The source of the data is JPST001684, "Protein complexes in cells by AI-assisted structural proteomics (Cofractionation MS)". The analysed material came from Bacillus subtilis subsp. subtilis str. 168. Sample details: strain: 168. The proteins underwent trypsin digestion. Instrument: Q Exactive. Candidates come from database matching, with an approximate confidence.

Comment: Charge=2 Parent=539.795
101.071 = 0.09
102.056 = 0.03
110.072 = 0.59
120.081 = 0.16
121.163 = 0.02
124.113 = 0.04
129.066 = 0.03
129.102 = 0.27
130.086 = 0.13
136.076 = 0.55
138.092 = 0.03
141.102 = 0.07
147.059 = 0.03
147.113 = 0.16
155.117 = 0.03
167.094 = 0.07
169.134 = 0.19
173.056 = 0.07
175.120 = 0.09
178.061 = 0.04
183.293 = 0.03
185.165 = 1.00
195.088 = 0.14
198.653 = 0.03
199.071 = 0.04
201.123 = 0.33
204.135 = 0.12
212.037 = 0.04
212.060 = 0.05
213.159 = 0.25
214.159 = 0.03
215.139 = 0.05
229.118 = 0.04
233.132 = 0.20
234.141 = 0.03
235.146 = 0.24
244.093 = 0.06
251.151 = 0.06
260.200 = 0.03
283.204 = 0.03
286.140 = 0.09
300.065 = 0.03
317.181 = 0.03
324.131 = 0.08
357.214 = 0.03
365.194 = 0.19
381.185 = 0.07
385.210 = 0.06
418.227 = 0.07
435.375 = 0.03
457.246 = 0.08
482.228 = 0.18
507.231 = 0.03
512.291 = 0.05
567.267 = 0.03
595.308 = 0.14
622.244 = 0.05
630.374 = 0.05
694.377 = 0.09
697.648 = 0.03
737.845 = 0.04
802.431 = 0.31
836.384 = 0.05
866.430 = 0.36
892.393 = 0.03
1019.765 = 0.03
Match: VLGDVITM[+15.9949]SK (prob. 99%)
Modified residues: oxidation on M8
Monoisotopic mass: 1077.5740 Da
Bond coverage: 7 of 9
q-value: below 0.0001
Organism: Bacillus subtilis
Observed mass: 1077.575 Da
Matched peaks: 185.165 is a2, 866.430 is y8, 802.431 is y8-CH4SO, 129.102 is y1-H2O, 213.159 is b2, 482.228 is y4, 147.113 is y1, 595.308 is y5, 130.086 is y1-NH3, 286.140 is internal-LGD, 694.377 is y6, 381.185 is y3, 418.227 is y4-CH4SO, 385.210 is b4, 317.181 is y3-CH4SO, 234.141 is y2, 357.214 is a4